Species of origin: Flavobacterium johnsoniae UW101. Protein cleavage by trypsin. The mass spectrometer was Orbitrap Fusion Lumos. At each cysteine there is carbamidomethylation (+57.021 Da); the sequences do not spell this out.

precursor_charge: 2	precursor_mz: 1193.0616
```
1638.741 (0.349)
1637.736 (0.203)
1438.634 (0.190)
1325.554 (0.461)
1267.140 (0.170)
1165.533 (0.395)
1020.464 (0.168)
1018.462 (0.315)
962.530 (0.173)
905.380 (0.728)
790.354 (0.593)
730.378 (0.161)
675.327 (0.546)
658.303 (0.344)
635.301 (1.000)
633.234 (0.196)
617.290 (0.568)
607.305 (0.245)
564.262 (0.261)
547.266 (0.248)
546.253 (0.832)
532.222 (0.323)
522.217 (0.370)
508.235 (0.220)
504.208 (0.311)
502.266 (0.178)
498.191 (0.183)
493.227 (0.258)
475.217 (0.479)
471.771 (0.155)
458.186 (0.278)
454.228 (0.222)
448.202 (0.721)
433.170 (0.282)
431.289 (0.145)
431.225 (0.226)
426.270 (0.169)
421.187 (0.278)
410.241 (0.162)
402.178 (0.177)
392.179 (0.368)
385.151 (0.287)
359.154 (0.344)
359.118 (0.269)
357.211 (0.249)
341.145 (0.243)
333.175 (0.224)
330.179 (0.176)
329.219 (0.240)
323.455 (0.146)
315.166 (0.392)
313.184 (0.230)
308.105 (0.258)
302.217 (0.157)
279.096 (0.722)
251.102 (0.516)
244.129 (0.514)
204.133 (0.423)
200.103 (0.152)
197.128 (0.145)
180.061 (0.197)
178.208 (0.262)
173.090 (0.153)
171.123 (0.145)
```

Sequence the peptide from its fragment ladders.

Neutral mass 2384.109 Da (precursor m/z 1193.0616, 2+).

The y ions, taken from the C-terminus, build up from water plus a proton (19.018):
y2 204.133: +185.115 = possibly G + K
y3 333.175: +129.042 = E
y4 448.202: +115.027 = D
y5 547.266: +99.064 = V
y6 675.327: +128.061 = Q
y7 790.354: +115.027 = D
y8 905.380: +115.026 = D
y9 1018.462: +113.082 = L/I
y10 1165.533: +147.071 = F
y11 1325.554: +160.021 = C(+57.02)
y12 1438.634: +113.080 = L/I
y14 1637.736: +199.102 = possibly A + Q
Spacing between the final y ion and MH+: 747.38 = residues not identified by this step

b ions, from the N-terminus, starting at a proton (1.007):
b2 279.096: +278.089 = possibly D + Y, or M + M(+15.99)
b3 392.179: +113.083 = L/I
b4 493.227: +101.048 = T
b5 564.262: +71.035 = A
b6 635.301: +71.039 = A

b 635.301 plus y 1637.736 differs from the neutral mass plus two protons by 113.09 = L/I

Reading, N- to C-terminus: [gap 278.089]LTAAL[gap 199.102]LCFLDDQVDE[gap 185.115] (unresolved stretches are given as masses). L stands for leucine or isoleucine, which have the same mass.

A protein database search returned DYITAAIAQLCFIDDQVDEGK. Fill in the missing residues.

278.089 Da is DY, whose residues add up to 278.090.
199.102 Da is AQ, whose residues add up to 199.096.
185.115 Da is GK, whose residues add up to 185.116.
Whole peptide: calculated 2384.121 Da, measured 2384.109.

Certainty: high
Interpreted peaks:
ion	m/z
internal-TA	173.090
internal-AQ	200.103
y2	204.133
internal-TAA	244.129
a2	251.102
b2	279.096
internal-CF	308.105
internal-IAQ	313.184
y3-H2O	315.166
y3	333.175
internal-ITAA	357.211
internal-DDQ	359.118
b3	392.179
internal-QLC	402.178
internal-LCF	421.187
internal-IAQL	426.270
y4	448.202
internal-DDQV	458.186
b4-H2O	475.217
b4	493.227
b5-H2O	546.253
y5	547.266
b5	564.262
a6	607.305
b6-H2O	617.290
b6	635.301
y6-NH3	658.303
y6	675.327
b7-H2O	730.378
y7	790.354
y8	905.380
y9	1018.462
y10	1165.533
y11	1325.554
y12	1438.634
y14	1637.736
y14 M+1	1638.741